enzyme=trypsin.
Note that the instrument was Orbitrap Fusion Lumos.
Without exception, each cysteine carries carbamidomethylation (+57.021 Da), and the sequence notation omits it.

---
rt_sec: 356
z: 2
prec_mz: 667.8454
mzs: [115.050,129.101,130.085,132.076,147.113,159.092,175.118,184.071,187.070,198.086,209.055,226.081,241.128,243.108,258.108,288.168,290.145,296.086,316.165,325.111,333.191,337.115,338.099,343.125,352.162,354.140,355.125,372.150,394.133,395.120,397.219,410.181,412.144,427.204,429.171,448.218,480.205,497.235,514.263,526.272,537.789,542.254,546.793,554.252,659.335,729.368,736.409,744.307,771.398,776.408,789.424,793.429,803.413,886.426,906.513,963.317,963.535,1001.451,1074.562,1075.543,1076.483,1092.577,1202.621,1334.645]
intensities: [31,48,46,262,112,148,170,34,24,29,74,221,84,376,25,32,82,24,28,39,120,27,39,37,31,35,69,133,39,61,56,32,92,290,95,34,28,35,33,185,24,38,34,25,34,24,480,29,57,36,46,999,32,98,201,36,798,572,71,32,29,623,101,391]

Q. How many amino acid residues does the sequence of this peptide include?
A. Residue count: 12.

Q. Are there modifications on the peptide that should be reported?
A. The answer is no.

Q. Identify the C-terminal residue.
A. R, that is, arginine.

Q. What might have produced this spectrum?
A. NQEGLGPIVHDR [almost certain]

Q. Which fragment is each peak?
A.
175.118  y1
290.145  y2
427.204  y3
526.272  y4
736.409  y6
793.429  y7
397.219  y7++
906.513  y8
963.535  y9
1092.577  y10
546.793  y10++
243.108  b2
372.150  b3
429.171  b4
542.254  b5
410.181  y3-NH3
776.408  y7-NH3
1074.562  y10-H2O
1075.543  y10-NH3
537.789  y10-H2O++
1202.621  y11-H2O
226.081  b2-NH3
354.140  b3-H2O
355.125  b3-NH3
412.144  b4-NH3
514.263  b10-H2O++
659.335  precursor-NH3++
187.070  int EG
258.108  int QE
352.162  int VHD

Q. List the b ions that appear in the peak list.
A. b2, b3, b4 and b5.

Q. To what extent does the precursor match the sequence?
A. Calculated m/z 667.8442 implies an error of +1.8 ppm.

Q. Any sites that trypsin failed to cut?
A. Count: 0.